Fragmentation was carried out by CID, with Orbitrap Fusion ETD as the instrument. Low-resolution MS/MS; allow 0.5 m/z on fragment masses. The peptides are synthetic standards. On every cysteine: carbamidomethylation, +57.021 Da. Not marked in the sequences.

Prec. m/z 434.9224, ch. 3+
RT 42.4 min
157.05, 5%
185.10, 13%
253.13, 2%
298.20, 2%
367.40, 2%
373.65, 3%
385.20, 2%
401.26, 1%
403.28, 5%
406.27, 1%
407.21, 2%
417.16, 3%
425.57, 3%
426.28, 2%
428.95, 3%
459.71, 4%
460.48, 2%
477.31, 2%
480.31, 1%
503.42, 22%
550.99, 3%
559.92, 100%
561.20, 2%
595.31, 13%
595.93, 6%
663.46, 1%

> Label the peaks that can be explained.
| m/z | ion |
|---|---|
| 403.28 | y8 2+ |
| 459.71 | y9 2+ +I |
| 503.42 | y10 2+ +S |
| 559.92 | y11 2+ +L |
| 595.31 | y12 2+ +A |
| 185.10 | b2 +LA |
| 298.20 | b3 +L |
| 385.20 | b4 +S |
| 550.99 | y11-H2O 2+ |
| 157.05 | a2 |
| 428.95 | parent-H2O 3+ |

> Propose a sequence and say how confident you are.
LALSIASGLAHLH 0.99

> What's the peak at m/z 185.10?
m/z 185.10, ion b2, the first 2 residues (LA), charge 1+.

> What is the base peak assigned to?
m/z 559.92, ion y11 2+, the last 11 residues (LSIASGLAHLH), charge 2+.